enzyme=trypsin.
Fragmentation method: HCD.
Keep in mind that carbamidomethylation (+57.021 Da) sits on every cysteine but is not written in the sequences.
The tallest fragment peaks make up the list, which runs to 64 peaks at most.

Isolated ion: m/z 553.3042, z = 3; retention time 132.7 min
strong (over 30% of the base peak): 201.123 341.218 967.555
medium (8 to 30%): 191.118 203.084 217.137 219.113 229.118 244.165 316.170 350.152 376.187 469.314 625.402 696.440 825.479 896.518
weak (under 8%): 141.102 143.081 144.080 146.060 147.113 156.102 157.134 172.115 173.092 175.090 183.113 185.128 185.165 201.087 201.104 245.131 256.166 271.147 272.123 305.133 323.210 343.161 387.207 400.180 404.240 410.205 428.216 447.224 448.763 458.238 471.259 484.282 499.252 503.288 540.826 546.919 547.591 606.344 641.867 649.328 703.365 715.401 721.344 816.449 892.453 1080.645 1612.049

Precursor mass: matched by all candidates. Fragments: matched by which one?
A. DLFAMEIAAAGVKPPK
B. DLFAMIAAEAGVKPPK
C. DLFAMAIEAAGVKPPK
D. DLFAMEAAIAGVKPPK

B.

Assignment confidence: very strong
Marked peaks: 201.123 a2; 341.218 y3; 967.555 y10; 229.118 b2; 896.518 y9; 217.137 internal MI-CO; 219.113 internal FA; 625.402 y6; 696.440 y7; 244.165 y2; 469.314 y4; 316.170 internal AMI; 825.479 y8; 350.152 internal FAM; 191.118 internal FA-CO; 203.084 internal AM; 376.187 b3; 185.128 internal IA; 1080.645 y11; 484.282 y10^2; 245.131 internal MI; 256.166 internal IAA; 157.134 internal IA-CO; 540.826 y11^2; 715.401 y14^2; 387.207 internal AMIA; 175.090 internal AM-CO; 641.867 y13^2; 606.344 y12^2; 272.123 internal AAE; 323.210 y3-H2O; 201.087 internal AE; 447.224 b4; 147.113 y1; 343.161 internal AAEA; 448.763 y9^2; 143.081 internal AA; 404.240 y8-H2O^2; 173.092 internal AE-CO